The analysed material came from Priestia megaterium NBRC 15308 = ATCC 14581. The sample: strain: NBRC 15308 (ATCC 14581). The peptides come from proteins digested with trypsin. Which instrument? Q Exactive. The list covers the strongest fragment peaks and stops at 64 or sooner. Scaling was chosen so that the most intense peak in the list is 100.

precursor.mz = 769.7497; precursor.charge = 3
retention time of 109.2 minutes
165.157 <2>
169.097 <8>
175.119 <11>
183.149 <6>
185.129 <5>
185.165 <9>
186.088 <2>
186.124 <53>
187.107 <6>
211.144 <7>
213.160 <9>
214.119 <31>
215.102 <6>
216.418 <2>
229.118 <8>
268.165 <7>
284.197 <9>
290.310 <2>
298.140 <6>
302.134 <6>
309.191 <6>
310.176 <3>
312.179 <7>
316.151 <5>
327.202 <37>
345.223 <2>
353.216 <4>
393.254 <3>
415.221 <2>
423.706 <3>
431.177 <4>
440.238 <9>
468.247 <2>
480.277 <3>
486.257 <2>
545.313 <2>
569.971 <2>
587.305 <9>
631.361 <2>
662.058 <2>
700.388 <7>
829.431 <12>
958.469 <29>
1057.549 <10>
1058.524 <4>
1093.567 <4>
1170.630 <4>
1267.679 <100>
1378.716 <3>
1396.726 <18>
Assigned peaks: 175.119 (y_1 +R), 312.179 (y_2 +H), 440.238 (y_3 +Q), 587.305 (y_4 +F), 700.388 (y_5 +L), 829.431 (y_6 +E), 415.221 (y_6++), 958.469 (y_7 +E), 1057.549 (y_8 +V), 1170.630 (y_9 +L), 1267.679 (y_10 +P), 1396.726 (y_11 +E), 214.119 (b_2 +NV), 327.202 (b_3 +L), 1378.716 (y_11-H2O), 309.191 (b_3-H2O), 310.176 (b_3-NH3), 480.277 (b_5-NH3), 186.124 (a_2), 183.149 (int(PL-CO)), 185.129 (int(AL)), 185.165 (int(VL-CO)), 187.107 (int(DV-CO)), 211.144 (int(PL)), 213.160 (int(VL)), 215.102 (int(DV)), 229.118 (int(VE)), 284.197 (int(LVA)), 298.140 (int(LSD-H2O)), 302.134 (int(SDV)), 316.151 (int(LSD)), 431.177 (int(SDVE))
Interpretation: NVLVALSDVEPLVEELFQHR (prob. 0.99)
Modifications: none | Calculated mass: 2306.2270 Da | Precursor mass error: +0.1 ppm | Bonds covered: 13 of 19 | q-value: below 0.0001 | Source protein: Gluconeogenesis factor (BG04_2052, A0A0B6AR37) | Location: 62-81 | Protein's organism: Priestia megaterium | Precursor neutral mass: 2306.227 Da